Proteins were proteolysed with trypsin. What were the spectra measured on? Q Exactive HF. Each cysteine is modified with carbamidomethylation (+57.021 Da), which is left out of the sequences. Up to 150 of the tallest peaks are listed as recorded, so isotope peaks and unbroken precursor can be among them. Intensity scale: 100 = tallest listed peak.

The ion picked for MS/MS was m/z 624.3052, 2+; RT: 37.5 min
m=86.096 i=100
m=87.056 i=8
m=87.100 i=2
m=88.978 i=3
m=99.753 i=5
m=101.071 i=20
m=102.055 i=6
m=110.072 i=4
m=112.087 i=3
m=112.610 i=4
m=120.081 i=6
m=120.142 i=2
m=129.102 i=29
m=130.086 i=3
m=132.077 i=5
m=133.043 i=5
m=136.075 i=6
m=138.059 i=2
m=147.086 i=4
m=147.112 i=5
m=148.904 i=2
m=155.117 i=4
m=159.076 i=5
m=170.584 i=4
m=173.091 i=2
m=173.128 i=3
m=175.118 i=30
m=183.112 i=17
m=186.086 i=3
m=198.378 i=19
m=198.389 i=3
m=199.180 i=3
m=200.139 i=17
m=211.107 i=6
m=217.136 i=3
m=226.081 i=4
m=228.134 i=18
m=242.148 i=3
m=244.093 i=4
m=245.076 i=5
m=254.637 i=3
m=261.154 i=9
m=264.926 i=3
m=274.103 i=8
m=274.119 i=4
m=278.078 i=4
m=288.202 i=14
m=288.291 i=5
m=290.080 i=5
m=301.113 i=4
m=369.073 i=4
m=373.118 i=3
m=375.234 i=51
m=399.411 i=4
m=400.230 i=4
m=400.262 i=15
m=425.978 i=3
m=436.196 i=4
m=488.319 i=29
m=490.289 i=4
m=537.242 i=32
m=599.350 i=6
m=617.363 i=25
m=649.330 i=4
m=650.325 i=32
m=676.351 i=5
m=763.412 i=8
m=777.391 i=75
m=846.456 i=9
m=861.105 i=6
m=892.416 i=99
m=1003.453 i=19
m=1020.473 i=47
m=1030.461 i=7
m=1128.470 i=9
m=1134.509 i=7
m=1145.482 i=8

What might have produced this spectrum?
LNQDCELSIR - high

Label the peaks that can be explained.
86.096 = imm. L/I, 87.056 = imm. N, 87.100 = imm. L/I M+1, 101.071 = imm. Q, 102.055 = imm. E, 112.087 = imm. R-NH3, 133.043 = imm. C(cam), 175.118 = y1, 200.139 = a2, 211.107 = b2-NH3, 228.134 = b2, 244.093 = internal QD, 288.202 = y2, 290.080 = internal CE, 375.234 = y3, 488.319 = y4, 599.350 = y5-H2O, 617.363 = y5, 777.391 = y6, 892.416 = y7, 1003.453 = y8-NH3, 1020.473 = y8, 1134.509 = y9
Likely interfering peptide: DGQCSTDNNDIITCTR, 3+, precursor 623.93. Ions: 301.113 = b3, 436.196 = y3, 537.242 = y4, 650.325 = y5, 763.412 = y6